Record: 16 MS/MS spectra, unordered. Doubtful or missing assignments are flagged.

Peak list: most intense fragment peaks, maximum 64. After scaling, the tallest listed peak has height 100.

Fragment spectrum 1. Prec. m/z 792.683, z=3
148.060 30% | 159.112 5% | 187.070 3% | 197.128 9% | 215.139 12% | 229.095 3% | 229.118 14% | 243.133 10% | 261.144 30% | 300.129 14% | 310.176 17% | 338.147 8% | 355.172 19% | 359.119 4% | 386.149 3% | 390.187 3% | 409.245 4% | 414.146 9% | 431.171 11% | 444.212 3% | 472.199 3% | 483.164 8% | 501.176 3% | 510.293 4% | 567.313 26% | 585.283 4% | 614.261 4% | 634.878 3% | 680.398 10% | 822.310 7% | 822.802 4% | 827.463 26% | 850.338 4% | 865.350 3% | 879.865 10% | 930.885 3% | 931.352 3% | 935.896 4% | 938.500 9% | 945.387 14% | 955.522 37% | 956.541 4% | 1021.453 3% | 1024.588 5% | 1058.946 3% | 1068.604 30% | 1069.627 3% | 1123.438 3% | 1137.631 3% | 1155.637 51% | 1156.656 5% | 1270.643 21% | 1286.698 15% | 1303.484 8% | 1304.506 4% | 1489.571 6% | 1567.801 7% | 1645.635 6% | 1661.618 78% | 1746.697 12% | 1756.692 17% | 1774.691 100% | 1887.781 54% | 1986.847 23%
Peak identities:
y1+ +E 148.060
y2+ +L 261.144
y3+ +E 390.187
b10+ 1303.484
b12+ +GE 1489.571
b14+ +GD 1661.618
b15+ +L 1774.691
b16+ +L 1887.781
b17+ +V 1986.847
y2-H2O+ 243.133
b14-H2O++ 822.310
b14-NH3++ 822.802
b15-H2O+ 1756.692
a2+ 159.112
a15+ 1746.697
internal GE 187.070
internal DL 229.118
internal GEGD 359.119
Candidate peptides:
1. SVHC[+305.0682]QAGDTVGEGDLLVELE - long shot, 35%

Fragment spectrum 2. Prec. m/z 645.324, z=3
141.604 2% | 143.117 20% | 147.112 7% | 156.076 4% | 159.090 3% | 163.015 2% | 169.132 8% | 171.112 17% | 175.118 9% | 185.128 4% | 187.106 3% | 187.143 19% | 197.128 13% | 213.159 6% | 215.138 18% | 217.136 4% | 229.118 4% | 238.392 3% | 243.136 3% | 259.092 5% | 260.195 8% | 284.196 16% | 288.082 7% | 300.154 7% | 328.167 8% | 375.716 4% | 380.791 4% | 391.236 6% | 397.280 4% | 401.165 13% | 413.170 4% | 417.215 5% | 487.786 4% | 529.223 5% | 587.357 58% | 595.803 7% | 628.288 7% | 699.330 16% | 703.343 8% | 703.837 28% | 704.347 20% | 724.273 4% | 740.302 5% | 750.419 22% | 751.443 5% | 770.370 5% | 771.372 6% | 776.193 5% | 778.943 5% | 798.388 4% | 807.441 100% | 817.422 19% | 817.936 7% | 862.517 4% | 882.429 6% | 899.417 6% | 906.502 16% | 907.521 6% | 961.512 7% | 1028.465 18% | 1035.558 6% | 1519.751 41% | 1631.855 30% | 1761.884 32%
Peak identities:
y1+ +K 147.112
y2+ +I 260.195
y3+ +M 391.236
y5+ +PV 587.357
y6+ +Y 750.419
y6++ 375.716
y7+ +G 807.441
y8+ +V 906.502
y9+ +E 1035.558
b6+ 628.288
b7+ +A 699.330
b8+ +A 770.370
b9+ +E 899.417
b10+ +E 1028.465
a2+ 187.106
internal DDG 288.082
internal PVM 328.167
internal DDGL 401.165
internal VGYP 417.215
Candidate peptides:
1. VDDGLQAAEEVGYPVMIK - near certain, 99%
Elemental formula: C85H136N20O29S
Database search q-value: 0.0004
Organism: Homo sapiens

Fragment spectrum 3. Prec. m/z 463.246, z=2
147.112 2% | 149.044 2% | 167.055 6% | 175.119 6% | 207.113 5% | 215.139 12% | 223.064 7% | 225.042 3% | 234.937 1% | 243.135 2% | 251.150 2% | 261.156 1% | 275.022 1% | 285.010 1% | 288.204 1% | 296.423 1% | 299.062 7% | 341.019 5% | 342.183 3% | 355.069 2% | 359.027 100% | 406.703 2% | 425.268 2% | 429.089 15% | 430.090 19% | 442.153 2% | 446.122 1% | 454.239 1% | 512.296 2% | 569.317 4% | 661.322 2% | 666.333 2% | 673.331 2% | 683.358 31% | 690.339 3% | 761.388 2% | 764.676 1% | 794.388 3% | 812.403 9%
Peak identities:
y1+ +R 175.119
y2+ +I 288.204
y3+ +H 425.268
y4+ +S 512.296
y5+ +G 569.317
y6+ +N 683.358
y6++ 342.183
y7+ +E 812.403
y7++ 406.703
b2+ +LE 243.135
y6-NH3+ 666.333
y7-H2O+ 794.388
a2+ 215.139
prec-H2O++ 454.239
Candidate peptides:
1. LENGSHIR - near certain, 99%
Elemental formula: C38H64N14O13
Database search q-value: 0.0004
Organism: Homo sapiens

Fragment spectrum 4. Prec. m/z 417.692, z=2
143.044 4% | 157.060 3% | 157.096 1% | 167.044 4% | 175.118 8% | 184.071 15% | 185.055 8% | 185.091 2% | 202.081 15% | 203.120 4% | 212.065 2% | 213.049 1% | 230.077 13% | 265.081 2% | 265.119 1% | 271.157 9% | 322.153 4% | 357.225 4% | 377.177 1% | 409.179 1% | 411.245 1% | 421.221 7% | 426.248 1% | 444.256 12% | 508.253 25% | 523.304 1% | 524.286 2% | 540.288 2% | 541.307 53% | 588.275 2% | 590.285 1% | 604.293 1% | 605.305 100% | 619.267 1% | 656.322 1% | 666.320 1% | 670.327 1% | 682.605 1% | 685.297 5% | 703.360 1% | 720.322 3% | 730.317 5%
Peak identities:
y1+ +R 175.118
y2+ +M[+15.9949] 322.153
y3+ +V 421.221
y4+ +S 508.253
y5+ +P 605.305
b2+ +ND 230.077
y3-CH4SO+ 357.225
y4-CH4SO+ 444.256
y5-CH4SO+ 541.307
y5-NH3+ 588.275
b2-H2O+ 212.065
b2-NH3+ 213.049
a2+ 202.081
prec-NH3++ 409.179
internal PS-CO 157.096
internal PS 185.091
Candidate peptides:
1. NDPSVM[+15.9949]R - near certain, 99%
Elemental formula: C32H55N11O13S
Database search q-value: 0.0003
Organism: Homo sapiens

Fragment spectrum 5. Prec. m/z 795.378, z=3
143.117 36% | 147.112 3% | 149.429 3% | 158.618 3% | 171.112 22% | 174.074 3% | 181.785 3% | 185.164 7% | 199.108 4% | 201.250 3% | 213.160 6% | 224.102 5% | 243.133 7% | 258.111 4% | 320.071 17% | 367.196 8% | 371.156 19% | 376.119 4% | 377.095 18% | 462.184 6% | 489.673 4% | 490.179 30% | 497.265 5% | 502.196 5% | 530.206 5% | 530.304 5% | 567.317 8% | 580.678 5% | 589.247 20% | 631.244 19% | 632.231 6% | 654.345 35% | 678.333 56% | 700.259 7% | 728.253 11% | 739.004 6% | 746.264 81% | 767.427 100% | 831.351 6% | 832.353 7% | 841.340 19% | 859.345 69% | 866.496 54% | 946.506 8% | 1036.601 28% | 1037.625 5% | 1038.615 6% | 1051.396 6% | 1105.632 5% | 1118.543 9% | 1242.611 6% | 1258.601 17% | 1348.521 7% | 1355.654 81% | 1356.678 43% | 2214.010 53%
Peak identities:
y1+ +K 147.112
y3+ +GY 367.196
y5+ +SI 567.317
y6+ +S 654.345
y7+ +L 767.427
y8+ +V 866.496
y10+ +GL 1036.601
y11+ +C[+119.0041] 1258.601
y12+ +P 1355.654
y12++ 678.333
y20+ 2214.010
b2+ +AV 171.112
b12+ 1348.521
a2+ 143.117
internal LV-CO 185.164
internal PT 199.108
internal LV 213.160
internal PC[+119.0041] 320.071
internal PTGD 371.156
internal DME 376.119
internal PC[+119.0041]G 377.095
internal LPC[+119.0041]G 490.179
internal PTGDM 502.196
internal PC[+119.0041]GLV 589.247
Candidate peptides:
1. AVPTGDMEDLPC[+119.0041]GLVLSSIGYK - toss-up, 40%

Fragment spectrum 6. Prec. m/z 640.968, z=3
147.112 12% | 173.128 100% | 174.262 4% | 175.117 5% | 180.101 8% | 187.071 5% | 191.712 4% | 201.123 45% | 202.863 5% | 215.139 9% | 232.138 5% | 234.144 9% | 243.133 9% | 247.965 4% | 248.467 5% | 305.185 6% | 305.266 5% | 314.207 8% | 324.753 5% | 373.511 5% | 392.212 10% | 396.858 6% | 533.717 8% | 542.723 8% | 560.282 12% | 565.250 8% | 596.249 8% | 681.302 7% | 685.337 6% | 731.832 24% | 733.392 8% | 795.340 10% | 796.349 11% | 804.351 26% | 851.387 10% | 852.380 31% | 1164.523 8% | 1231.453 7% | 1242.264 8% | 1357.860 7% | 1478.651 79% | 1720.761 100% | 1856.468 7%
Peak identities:
y1+ +K 147.112
y2+ +S 234.144
y3+ +A 305.185
y4+ +S 392.212
y7+ +NNL 733.392
y10+ +DH[+15.9949]Y 1164.523
y13+ +GQE 1478.651
y14++ +E 804.351
y15+ +L 1720.761
b2+ +SL 201.123
b3+ +L 314.207
y14-H2O++ 795.340
y15-NH3++ 852.380
a2+ 173.128
internal EG 187.071
internal LE-CO 215.139
internal LE 243.133
Candidate peptides:
1. SLLEGQEDH[+15.9949]YNNLSASK - toss-up, 60%

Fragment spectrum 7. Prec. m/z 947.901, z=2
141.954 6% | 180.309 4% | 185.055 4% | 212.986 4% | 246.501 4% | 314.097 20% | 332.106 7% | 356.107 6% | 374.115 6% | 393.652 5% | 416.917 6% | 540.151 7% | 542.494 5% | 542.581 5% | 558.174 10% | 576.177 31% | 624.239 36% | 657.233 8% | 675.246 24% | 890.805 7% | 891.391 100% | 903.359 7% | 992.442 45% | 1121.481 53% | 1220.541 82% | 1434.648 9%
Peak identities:
y5+ 624.239
y8+ +PAV 891.391
y9+ +T 992.442
y10+ +E 1121.481
y11+ +V 1220.541
y13+ +DV 1434.648
b3+ +DSE 332.106
b5+ +ED 576.177
b6+ +V 675.246
b8+ +VE 903.359
b2-H2O+ 185.055
b3-H2O+ 314.097
b5-H2O+ 558.174
b6-H2O+ 657.233
Candidate peptides:
1. DSEEDVVETPAVSHDEH - near certain, 99%
Elemental formula: C77H115N21O35
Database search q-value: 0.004
Organism: Homo sapiens

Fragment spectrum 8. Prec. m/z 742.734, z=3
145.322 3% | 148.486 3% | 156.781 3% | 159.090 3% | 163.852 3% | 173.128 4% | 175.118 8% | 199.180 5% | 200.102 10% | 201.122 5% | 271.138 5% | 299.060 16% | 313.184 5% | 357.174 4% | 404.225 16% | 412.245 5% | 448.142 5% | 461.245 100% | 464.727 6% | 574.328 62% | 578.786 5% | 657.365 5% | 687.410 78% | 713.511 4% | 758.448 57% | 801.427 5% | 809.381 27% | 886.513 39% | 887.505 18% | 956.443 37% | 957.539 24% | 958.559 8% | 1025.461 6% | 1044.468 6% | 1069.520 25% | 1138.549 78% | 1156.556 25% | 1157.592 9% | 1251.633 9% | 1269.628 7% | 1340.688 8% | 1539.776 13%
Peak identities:
y1+ +R 175.118
y4+ +GTA 404.225
y5+ +G 461.245
y6+ +L 574.328
y7+ +L 687.410
y8+ +A 758.448
y9+ +Q 886.513
y10+ +A 957.539
b4+ 357.174
b8+ 809.381
b9+ +F 956.443
b10+ +I 1069.520
b11+ +S 1156.556
b11++ 578.786
b12+ +I 1269.628
b13+ +A 1340.688
b15+ +QA 1539.776
b11-H2O+ 1138.549
b12-H2O+ 1251.633
internal IS-CO 173.128
internal AQ 200.102
internal IS 201.122
internal AQA 271.138
internal IAQ 313.184
Candidate peptides:
1. GADIHSDLFISIAQALLGGTAR - near certain, 99%
Elemental formula: C98H160N28O31
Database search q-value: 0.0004
Organism: Homo sapiens

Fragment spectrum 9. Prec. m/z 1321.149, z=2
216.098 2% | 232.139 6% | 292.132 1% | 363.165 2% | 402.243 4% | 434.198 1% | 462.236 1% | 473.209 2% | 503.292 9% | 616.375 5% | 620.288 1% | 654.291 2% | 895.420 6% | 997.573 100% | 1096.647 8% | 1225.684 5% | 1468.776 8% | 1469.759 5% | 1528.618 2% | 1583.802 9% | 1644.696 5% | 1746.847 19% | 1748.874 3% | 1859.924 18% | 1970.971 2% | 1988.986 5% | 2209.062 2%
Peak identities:
y2+ +GR 232.139
y4+ +GI 402.243
y5+ +T 503.292
y6+ +I 616.375
y11+ 997.573
y12+ +V 1096.647
y13+ +E 1225.684
y15+ +NE 1468.776
y16+ +D 1583.802
y17+ +Y 1746.847
y18+ +L 1859.924
b2+ +SQ 216.098
b3+ +F 363.165
b4+ +A 434.198
b6+ +GY 654.291
b8+ +QL 895.420
b14+ 1644.696
y19-NH3+ 1970.971
b5-H2O+ 473.209
b13-NH3+ 1528.618
internal GYQL 462.236
Candidate peptides:
1. SQFAGYQLYDNEEVPGGGIITGIGR - near certain, 99%
Elemental formula: C117H177N31O39
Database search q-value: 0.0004
Organism: Homo sapiens

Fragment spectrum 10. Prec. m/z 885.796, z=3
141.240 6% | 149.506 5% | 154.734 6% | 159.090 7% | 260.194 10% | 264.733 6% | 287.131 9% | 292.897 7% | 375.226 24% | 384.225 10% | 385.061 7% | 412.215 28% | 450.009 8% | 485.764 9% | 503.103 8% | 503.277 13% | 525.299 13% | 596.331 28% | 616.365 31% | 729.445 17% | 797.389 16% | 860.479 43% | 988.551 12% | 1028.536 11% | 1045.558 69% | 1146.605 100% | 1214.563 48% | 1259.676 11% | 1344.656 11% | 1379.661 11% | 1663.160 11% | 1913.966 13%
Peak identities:
y2+ +LK 260.194
y3+ +D 375.226
y4+ +Q 503.277
y5+ +L 616.365
y6+ +L 729.445
y7+ +M 860.479
y8+ +Q 988.551
y9+ +G 1045.558
y10+ +T 1146.605
y11+ +L 1259.676
b5+ 412.215
b6+ +I 525.299
b7+ +A 596.331
y8-H2O++ 485.764
y9-NH3+ 1028.536
internal TGQ 287.131
Candidate peptides:
1. GPTGVIATTM[+15.9949]TDSFLTGQMLLQDLK selected as M+1 - very likely, 90%
Elemental formula: C115H192N28O39S2
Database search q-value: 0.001
Organism: Homo sapiens

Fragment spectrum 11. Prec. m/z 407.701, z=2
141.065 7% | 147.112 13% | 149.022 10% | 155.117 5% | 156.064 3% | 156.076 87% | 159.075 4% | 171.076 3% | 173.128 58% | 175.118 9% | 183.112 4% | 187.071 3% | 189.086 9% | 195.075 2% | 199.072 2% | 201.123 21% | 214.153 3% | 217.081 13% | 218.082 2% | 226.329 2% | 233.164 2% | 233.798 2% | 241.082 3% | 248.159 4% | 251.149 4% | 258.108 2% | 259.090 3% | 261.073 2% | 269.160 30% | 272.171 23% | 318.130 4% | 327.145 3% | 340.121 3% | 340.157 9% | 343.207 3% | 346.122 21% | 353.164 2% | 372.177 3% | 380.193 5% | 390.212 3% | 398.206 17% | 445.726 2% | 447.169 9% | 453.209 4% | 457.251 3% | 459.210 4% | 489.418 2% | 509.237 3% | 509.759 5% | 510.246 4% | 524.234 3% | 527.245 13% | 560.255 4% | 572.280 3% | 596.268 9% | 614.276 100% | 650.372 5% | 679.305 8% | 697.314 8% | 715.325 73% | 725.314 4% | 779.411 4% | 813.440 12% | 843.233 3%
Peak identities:
y1+ +H 156.076
y2+ +L 269.160
y3+ +E 398.206
y4+ +E 527.245
y5+ +S 614.276
y6+ +T 715.325
b2+ +VT 201.123
y2-H2O+ 251.149
y3-H2O+ 380.193
y4-H2O+ 509.237
y5-H2O+ 596.268
y6-H2O+ 697.314
b2-H2O+ 183.112
a2+ 173.128
internal TS-H2O 171.076
internal TS 189.086
internal SE-H2O 199.072
internal SE 217.081
internal EE-H2O 241.082
internal EE 259.090
internal TSE 318.130
internal SEE 346.122
internal EEL 372.177
internal TSEE 447.169
internal SEEL 459.210
internal SE isotope 218.082
Candidate peptides:
1. VTSEELH - near certain, 99%
Elemental formula: C34H55N9O14
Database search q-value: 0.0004
Organism: Homo sapiens

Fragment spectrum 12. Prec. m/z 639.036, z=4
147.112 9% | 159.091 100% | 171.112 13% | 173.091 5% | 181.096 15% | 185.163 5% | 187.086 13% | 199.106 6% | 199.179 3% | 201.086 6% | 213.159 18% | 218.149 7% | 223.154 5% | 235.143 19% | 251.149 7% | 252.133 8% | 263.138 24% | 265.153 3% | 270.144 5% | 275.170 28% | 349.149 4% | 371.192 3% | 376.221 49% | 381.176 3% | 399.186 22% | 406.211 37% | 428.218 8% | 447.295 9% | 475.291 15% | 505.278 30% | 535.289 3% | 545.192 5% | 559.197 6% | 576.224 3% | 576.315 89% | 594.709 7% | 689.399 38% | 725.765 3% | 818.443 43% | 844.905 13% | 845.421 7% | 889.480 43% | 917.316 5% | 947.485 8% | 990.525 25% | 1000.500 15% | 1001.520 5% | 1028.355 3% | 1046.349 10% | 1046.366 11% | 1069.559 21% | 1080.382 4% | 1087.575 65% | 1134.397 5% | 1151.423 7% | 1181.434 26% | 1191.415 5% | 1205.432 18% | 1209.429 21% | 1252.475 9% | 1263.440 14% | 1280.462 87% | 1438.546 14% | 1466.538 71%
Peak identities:
y1+ +K 147.112
y2+ +A 218.149
y3+ +G 275.170
y4+ +M 406.211
y5+ +V 505.278
y6+ +A 576.315
y7+ +I 689.399
y8+ +E 818.443
y9+ +A 889.480
y10+ +T 990.525
y11+ +P 1087.575
b2+ +HL 251.149
b7+ 1046.366
b8+ +Y 1209.429
b9+ +A 1280.462
b10+ +W 1466.538
y11-H2O+ 1069.559
y11-H2O++ 535.289
b7-H2O+ 1028.355
b8-H2O+ 1191.415
b9-NH3+ 1263.440
a2+ 223.154
a8+ 1181.434
a9+ 1252.475
a10+ 1438.546
internal AV 171.112
internal TA 173.091
internal PT-H2O 181.096
internal PT 199.106
internal AE 201.086
internal PTA-H2O 252.133
internal PTA 270.144
internal NYA 349.149
internal PTAE 399.186
W immonium 159.091
Candidate peptides:
1. HLC[+305.0682]GDTNYAWPTAEIAVMGAK - long shot, 35%

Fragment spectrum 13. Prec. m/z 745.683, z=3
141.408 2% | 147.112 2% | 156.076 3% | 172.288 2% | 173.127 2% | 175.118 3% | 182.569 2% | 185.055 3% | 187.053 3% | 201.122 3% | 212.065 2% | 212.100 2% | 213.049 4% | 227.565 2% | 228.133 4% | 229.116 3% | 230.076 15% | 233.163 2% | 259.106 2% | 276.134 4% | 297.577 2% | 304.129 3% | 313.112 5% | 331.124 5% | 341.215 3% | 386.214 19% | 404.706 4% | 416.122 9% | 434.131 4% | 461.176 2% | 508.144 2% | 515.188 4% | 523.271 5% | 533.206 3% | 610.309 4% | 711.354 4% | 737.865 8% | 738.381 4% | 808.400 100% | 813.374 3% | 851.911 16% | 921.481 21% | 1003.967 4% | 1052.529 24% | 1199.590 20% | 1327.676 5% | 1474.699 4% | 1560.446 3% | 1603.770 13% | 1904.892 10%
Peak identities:
y1+ +R 175.118
y3+ +PN 386.214
y4+ +H 523.271
y5+ +S 610.309
y6+ +T 711.354
y7+ +P 808.400
y7++ 404.706
y8+ +L 921.481
y9+ +M 1052.529
y10+ +F 1199.590
y11+ +Q 1327.676
y12+ +F 1474.699
y12++ 737.865
y13+ +E 1603.770
y14++ +V 851.911
y16+ +CV 1904.892
b2+ +DN 230.076
b3+ +T 331.124
b4+ +C 434.131
b5+ +V 533.206
b2-H2O+ 212.065
b2-NH3+ 213.049
b3-H2O+ 313.112
b4-H2O+ 416.122
b5-H2O+ 515.188
internal VE-CO 201.122
internal PN 212.100
internal VE 229.116
internal FQ 276.134
internal TCV 304.129
Candidate peptides:
1. DNTCVVEFQFMLPTSHPNR - very likely, 90%
Organism: Homo sapiens

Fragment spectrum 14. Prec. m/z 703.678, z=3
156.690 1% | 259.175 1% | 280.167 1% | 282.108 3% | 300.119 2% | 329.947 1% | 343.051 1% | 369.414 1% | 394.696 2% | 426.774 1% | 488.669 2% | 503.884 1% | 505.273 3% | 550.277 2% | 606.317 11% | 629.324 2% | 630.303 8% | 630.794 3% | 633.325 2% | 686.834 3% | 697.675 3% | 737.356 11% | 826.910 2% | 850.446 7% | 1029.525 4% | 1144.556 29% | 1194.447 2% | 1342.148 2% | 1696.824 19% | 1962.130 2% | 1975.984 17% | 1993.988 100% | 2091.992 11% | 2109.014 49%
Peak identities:
y5+ 505.273
y6+ +T 606.317
y7+ +M 737.356
y8+ +I 850.446
y15+ 1696.824
y18+ +PSL 1993.988
b3+ +DPS 300.119
b10+ 1144.556
y18-H2O+ 1975.984
b3-H2O+ 282.108
prec-H2O+++ 697.675
prec+ 2109.014
Candidate peptides:
1. DPSLPLLELQDIMTSVSGR, carrying a calcium ion in place of two protons (+37.947 Da) at an undetermined site - toss-up, 40%

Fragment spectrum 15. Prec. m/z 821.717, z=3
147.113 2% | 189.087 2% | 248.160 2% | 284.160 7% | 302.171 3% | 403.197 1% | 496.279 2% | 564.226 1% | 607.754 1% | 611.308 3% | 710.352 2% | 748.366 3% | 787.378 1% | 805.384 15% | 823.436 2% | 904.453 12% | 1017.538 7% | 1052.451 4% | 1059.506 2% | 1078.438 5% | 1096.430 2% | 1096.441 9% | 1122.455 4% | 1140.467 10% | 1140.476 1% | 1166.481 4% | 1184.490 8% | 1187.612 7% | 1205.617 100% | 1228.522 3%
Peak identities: no assignments
Candidate peptides: unknown

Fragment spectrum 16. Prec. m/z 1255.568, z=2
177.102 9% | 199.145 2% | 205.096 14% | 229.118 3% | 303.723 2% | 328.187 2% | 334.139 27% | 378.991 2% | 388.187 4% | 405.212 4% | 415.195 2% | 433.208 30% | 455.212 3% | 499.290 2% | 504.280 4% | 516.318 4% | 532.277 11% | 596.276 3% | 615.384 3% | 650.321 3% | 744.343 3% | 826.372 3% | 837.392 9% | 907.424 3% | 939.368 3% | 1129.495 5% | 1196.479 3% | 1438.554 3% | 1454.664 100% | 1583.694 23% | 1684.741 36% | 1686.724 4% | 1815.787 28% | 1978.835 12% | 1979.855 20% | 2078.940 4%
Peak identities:
y4+ 516.318
y5+ +V 615.384
y6+ +C[+119.0041] 837.392
y8+ +EY 1129.495
y11+ +PID 1454.664
y12+ +E 1583.694
y13+ +T 1684.741
y14+ +M 1815.787
y15+ +Y 1978.835
b2+ +GF 205.096
b3+ +E 334.139
b4+ +V 433.208
b5+ +V 532.277
b7+ +YM 826.372
y4-NH3+ 499.290
b4-H2O+ 415.195
a2+ 177.102
a4+ 405.212
a5+ 504.280
internal VV 199.145
internal EV 229.118
internal EVV 328.187
internal EPID 455.212
y15+ isotope 1979.855
Candidate peptides:
1. GFEVVYMTEPIDEYC[+119.0041]VQQLK - toss-up, 40%

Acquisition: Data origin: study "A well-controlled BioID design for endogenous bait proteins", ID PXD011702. The sample under study is from Homo sapiens. The study develops a BioID proximity-labelling design for endogenous p53 in which a T2A-BirA* module is knocked into the TP53 locus and a base editor converts T2A cleavage into a p53-BirA* fusion, giving isogenic control and bait populations. Endogenous-design samples are compared with forced overexpression of p53-BirA* and parental controls by label-free quantification after doxorubicin treatment, in biological triplicate. HCT116 cells, doxorubicin 1 µM and biotin 50 µM for 24 h, RIPA lysis, streptavidin bead enrichment of biotinylated proteins, on-bead trypsin digestion, label-free LC-MS/MS on Q Exactive (HCD). The proteins were cleaved with trypsin. The experiment used Q Exactive as its mass spectrometer. Where isotope peaks gave a fragment's charge, it was converted to its singly charged m/z.